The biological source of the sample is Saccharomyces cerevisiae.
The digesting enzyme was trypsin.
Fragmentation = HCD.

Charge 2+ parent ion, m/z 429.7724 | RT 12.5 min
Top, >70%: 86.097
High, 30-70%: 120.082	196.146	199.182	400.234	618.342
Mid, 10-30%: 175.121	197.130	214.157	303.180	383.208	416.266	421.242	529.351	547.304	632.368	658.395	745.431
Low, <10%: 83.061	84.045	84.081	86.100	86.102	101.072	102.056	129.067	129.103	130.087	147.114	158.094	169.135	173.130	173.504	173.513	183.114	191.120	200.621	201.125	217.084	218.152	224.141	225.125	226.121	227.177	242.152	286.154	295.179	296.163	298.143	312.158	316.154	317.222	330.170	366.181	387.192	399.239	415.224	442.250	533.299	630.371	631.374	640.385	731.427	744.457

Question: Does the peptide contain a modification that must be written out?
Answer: The answer is no.

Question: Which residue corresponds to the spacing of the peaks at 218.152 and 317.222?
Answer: With a residue mass of 99.068, valine (V) matches the gap of 99.070.

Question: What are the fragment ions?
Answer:
* 147.114 = y1
* 218.152 = y2
* 317.222 = y3
* 533.299 = y5
* 632.368 = y6
* 227.177 = b2
* 129.103 = y1-H2O
* 130.087 = y1-NH3
* 201.125 = y2-NH3
* 199.182 = a2
* 298.143 = internal VSE-H2O
* 316.154 = internal VSE
* 387.192 = internal SEVA
* 415.224 = internal VSEV
* 84.045 = immonium E-H2O
* 84.081 = immonium K-NH3
* 86.097 = immonium L/I
* 102.056 = immonium E

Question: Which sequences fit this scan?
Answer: LLVSEVAK
Reliability: 99%